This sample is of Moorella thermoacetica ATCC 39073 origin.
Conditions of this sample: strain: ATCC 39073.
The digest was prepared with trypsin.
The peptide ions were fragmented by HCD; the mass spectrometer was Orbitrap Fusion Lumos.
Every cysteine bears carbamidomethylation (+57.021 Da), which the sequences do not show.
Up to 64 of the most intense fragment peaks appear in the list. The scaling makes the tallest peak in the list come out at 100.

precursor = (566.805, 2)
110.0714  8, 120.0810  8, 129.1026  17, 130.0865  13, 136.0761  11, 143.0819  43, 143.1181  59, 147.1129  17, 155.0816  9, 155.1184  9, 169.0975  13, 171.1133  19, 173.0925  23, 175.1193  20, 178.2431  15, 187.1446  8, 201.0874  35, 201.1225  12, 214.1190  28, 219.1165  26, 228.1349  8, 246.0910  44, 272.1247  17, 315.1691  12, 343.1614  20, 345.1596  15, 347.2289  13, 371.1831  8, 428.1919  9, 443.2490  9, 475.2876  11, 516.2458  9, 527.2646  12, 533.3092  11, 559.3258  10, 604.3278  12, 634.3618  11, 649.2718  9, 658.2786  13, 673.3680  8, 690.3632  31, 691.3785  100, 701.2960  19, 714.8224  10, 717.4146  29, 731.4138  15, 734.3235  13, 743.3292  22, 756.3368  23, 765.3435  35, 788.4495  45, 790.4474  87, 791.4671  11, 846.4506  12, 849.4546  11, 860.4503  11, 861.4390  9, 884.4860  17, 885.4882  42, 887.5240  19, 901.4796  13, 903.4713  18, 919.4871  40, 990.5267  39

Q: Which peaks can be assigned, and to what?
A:
147.1129,y(1)+
347.2289,y(3)+
533.3092,y(4)+
634.3618,y(5)+
691.3785,y(6)+
790.4474,y(7)+
919.4871,y(8)+
990.5267,y(9)+
143.0819,b(2)+
214.1190,b(3)+
343.1614,b(4)+
129.1026,y(1)-H2O+
130.0865,y(1)-NH3+
673.3680,y(6)-H2O+
901.4796,y(8)-H2O+
315.1691,a(4)+
272.1247,internal-AAE

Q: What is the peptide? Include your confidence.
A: AAAEVGTWTVK - 99%

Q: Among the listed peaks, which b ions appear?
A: b2, b3 and b4.

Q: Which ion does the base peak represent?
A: Identity of m/z 691.3785: y(6)+ - the last 6 residues (GTWTVK), charge 1+.

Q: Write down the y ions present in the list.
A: y1, y3, y4, y5, y6, y7, y8 and y9.

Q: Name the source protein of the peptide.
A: Pyridoxal 5'-phosphate synthase subunit PdxS (pdxS, Q2RMJ0), residues 2 to 12 (not unique: other genes encoding it, 1).